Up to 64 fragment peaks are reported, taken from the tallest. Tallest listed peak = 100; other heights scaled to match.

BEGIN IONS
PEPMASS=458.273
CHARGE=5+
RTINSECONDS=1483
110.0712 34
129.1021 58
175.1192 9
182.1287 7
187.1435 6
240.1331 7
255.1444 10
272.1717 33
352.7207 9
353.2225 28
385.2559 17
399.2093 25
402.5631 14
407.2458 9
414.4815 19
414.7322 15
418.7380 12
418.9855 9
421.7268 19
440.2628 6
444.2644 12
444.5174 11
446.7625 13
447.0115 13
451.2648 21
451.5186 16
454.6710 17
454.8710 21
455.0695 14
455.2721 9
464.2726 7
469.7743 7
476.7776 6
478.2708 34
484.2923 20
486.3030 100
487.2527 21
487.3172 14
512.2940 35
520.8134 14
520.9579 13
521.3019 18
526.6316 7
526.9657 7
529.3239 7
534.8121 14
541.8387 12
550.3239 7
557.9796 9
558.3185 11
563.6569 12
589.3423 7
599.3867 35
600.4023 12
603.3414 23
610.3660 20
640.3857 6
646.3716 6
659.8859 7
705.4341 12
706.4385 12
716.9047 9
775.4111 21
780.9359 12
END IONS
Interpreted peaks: {"175.12": "y1 +R", "272.17": "y2 +P", "385.26": "y3 +I", "486.30": "y4 +T", "599.39": "y5 +L", "541.84": "y9++", "610.37": "y10++ +H", "407.25": "y10+++", "399.21": "b4", "512.29": "b5 +L", "640.39": "b6 +K", "421.73": "b8++ +SD", "478.27": "b9++ +L", "534.81": "b10++ +I", "603.34": "b11++ +H", "402.56": "b11+++", "659.89": "b12++ +I", "440.26": "b12+++", "716.90": "b13++ +N", "780.94": "b14++ +Q", "520.96": "b14+++", "563.66": "b15+++ +K", "255.14": "y2-NH3", "476.78": "y8-NH3++", "454.67": "precursor-H2O^5", "454.87": "precursor-NH3^5", "110.07": "Imm-H", "455.07": "precursor-NH3^5 iso1", "455.27": "precursor-NH3^5 iso2"}
Candidate sequences:
* RANGLKSDLIHINQKLTIPR (99%)
Mods: none; Chemical formula: C100H175N33O28; Calculated mass: 2286.3284 Da; Intensity explained: 55%; Taxon: Akkermansia muciniphila; Order not fixed by the main ion series: R1-G4, S7-D8

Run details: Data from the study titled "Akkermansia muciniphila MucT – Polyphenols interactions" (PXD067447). Source species: Akkermansia muciniphila ATCC BAA-835. Recorded for this sample: strain: MucT (ATCC BAA-835); material: cells; medium: basal medium; treatment: vehicle control; time: 12 h. The digestion used trypsin. How were the spectra acquired? On Orbitrap Exploris 480, using HCD.